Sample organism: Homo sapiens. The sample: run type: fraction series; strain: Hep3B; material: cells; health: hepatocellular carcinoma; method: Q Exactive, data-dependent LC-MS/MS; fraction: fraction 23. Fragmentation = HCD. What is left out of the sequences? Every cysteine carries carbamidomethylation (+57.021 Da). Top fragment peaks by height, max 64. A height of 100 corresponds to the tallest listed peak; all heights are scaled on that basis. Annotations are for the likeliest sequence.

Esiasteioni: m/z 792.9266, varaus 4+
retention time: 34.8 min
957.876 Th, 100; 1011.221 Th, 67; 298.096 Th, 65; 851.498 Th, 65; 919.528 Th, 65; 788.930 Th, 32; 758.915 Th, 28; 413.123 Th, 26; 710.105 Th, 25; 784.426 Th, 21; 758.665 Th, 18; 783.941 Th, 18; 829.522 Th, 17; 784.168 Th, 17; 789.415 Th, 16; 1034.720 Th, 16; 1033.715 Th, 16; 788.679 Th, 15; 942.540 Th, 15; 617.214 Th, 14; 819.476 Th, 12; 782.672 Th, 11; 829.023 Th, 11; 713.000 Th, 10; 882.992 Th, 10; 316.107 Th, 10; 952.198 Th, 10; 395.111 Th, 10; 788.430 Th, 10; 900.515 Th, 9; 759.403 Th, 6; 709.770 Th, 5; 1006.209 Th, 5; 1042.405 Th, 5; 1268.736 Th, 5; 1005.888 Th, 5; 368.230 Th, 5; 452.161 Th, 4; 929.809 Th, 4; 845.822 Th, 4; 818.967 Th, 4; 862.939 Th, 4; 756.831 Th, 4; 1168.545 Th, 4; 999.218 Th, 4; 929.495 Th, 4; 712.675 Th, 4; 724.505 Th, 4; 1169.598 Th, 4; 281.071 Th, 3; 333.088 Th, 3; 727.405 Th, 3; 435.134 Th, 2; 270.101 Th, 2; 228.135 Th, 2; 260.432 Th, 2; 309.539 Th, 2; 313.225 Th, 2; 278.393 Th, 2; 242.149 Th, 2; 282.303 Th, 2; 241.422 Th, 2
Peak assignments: 270.10 is a2; 298.10 is b2; 333.09 is internal CN[Deamidated]G; 368.23 is y3-NH3; 395.11 is b3-H2O; 413.12 is b3; 617.21 is b5; 709.77 is y18^3+; 712.68 is b19^3+; 724.51 is y6; 756.83 is b14^2+; 758.67 is y27^4+; 758.92 is y27^4+ isotope; 788.43 is parent-H2O^4+; 788.68 is parent-NH3^4+; 788.93 is parent-NH3^4+ isotope; 829.02 is y14^2+; 829.52 is y14^2+ isotope; 851.50 is y23^3+; 900.52 is y24^3+; 919.53 is y25^3+; 957.88 is y26^3+; 1011.22 is y27^3+; 1033.72 is y9; 1034.72 is y9 isotope; 1042.41 is b10
Proposed peptides:
- HCN[Deamidated]GFPAGAEVTNRPSPWRPLVLLIPLR	90%
Mods: deamidation on N3; Formula: C144H226N42O37S; Matched intensity: 70%; From protein: Cysteine protease ATG4B (ATG4B, Q9Y4P1); Taxon: Homo sapiens